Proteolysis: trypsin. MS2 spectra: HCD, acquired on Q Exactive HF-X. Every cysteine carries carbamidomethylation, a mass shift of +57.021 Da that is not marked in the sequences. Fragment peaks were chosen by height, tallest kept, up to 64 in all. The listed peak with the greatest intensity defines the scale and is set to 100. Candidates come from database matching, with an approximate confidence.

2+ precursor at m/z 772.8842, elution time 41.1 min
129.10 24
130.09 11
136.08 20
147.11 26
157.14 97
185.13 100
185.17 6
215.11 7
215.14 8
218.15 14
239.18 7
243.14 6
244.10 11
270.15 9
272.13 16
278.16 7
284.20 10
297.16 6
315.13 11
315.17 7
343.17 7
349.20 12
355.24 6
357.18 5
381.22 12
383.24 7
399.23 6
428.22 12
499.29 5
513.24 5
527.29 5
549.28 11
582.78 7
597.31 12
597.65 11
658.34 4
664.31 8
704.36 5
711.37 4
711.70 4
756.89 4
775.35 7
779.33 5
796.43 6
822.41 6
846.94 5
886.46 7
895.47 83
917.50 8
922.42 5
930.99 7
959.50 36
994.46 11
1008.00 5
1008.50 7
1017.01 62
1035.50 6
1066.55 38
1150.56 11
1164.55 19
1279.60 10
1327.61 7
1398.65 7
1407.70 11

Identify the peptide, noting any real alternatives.
YQDRPDFIEYAK
Est. probability: 0.99

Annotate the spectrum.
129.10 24 y1-H2O
130.09 11 y1-NH3
136.08 20 imm(Y)
147.11 26 y1
157.14 97 n/a
185.13 100 n/a
185.17 6 n/a
215.11 7 n/a
215.14 8 n/a
218.15 14 y2
239.18 7 n/a
243.14 6 n/a
244.10 11 n/a
270.15 9 n/a
272.13 16 n/a
278.16 7 n/a
284.20 10 n/a
297.16 6 n/a
315.13 11 n/a
315.17 7 n/a
343.17 7 n/a
349.20 12 n/a
355.24 6 n/a
357.18 5 n/a
381.22 12 y3
383.24 7 n/a
399.23 6 n/a
428.22 12 n/a
499.29 5 n/a
513.24 5 n/a
527.29 5 n/a
549.28 11 n/a
582.78 7 b9^2
597.31 12 n/a
597.65 11 n/a
658.34 4 n/a
664.31 8 b10^2
704.36 5 n/a
711.37 4 n/a
711.70 4 n/a
756.89 4 n/a
775.35 7 b6
779.33 5 n/a
796.43 6 n/a
822.41 6 n/a
846.94 5 n/a
886.46 7 n/a
895.47 83 n/a
917.50 8 n/a
922.42 5 b7
930.99 7 n/a
959.50 36 n/a
994.46 11 n/a
1008.00 5 n/a
1008.50 7 n/a
1017.01 62 n/a
1035.50 6 b8
1066.55 38 n/a
1150.56 11 n/a
1164.55 19 b9
1279.60 10 n/a
1327.61 7 b10
1398.65 7 b11
1407.70 11 n/a
Likely co-fragmented peptide: ALVDGAPTAIKEGVSKDDAEAMK, charge 3, m/z 772.74; its peaks: 185.13: b2, 278.16: y2, 284.20: b3, 349.20: y3, 399.23: b4, 527.29: b6, 549.28: y5, 779.33: y7, 796.43: b9, 994.46: y9, 1150.56: y11, 1279.60: y12, 1407.70: y13